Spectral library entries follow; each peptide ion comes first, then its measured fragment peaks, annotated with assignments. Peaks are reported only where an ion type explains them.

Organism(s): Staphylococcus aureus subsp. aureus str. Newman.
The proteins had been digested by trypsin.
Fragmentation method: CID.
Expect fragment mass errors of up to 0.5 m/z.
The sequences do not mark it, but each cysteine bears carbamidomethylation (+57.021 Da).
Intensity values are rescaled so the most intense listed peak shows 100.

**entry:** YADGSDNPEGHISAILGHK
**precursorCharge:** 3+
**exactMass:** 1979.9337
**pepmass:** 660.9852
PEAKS
207.1=5 <a2>
235.2=4 <b2>
517.0=3 <y10++>
583.2=5 <y17+++>
630.1=10 <y12++>
687.1=9 <y13++>
744.4=7 <y14++>
788.2=9 <y15++>
816.7=26 <y16++>
865.2=18 <y17-H2O++>
874.2=100 <y17++>
909.7=17 <y18++>
Reliability: very high

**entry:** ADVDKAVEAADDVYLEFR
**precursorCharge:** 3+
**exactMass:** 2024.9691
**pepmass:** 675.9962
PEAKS
322.2=13 <y2>
451.3=32 <y3>
485.9=10 <b10++>
543.4=9 <b11++>
564.4=46 <y4>
565.4=9 <y4 isotope>
600.7=34 <b12++>
641.6=11 <b13-H2O++>
650.2=51 <b13++>
664.1=33 <y11++>
699.5=13 <b7>
727.5=100 <y5>
728.5=18 <y5 isotope>
732.0=21 <b14++>
788.4=21 <b15++>
826.6=16 <y6>
828.5=17 <b8>
853.2=26 <b16++>
920.8=12 <y16++>
941.5=17 <y7>
1056.7=12 <y8>
1200.6=13 <b12>
Reliability: very high

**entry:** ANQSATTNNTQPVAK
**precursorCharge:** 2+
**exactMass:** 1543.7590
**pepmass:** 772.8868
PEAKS
383.2=14 <b4-H2O>
414.3=100 <y4>
454.2=7 <b5-H2O>
472.4=15 <b5>
524.4=7 <y5-H2O>
525.5=10 <y5-NH3>
542.5=8 <y5>
555.4=10 <b6-H2O>
616.4=10 <y12++>
643.5=19 <y6>
656.4=9 <b7-H2O>
671.6=23 <y13-H2O++>
674.4=7 <b7>
680.5=23 <y13++>
737.5=14 <y14++>
757.5=25 <y7>
764.0=25 <precursor-H2O++>
871.5=46 <y8>
902.5=7 <b9>
972.5=43 <y9>
973.6=11 <y9 isotope>
1003.5=10 <b10>
1073.6=85 <y10>
1074.8=9 <y10 isotope>
1113.6=36 <b11-H2O>
1131.5=62 <b11>
1144.7=28 <y11>
1231.8=25 <y12>
1309.7=10 <b13-H2O>
1327.6=18 <b13>
1398.8=13 <b14>
1399.9=8 <b14 isotope>
Reliability: very high

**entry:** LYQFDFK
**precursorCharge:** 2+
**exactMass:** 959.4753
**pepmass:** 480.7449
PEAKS
249.1=40 <a2>
276.1=2 <y2-H2O>
277.1=19 <b2>
294.2=21 <y2>
391.2=2 <y3-H2O>
405.2=10 <b3>
409.2=6 <y3>
424.3=4 <y6++>
472.0=9 <precursor-H2O++>
556.3=24 <y4>
666.4=5 <y5-H2O>
667.4=24 <b5>
684.4=100 <y5>
685.5=3 <y5 isotope>
847.4=11 <y6>
Reliability: very high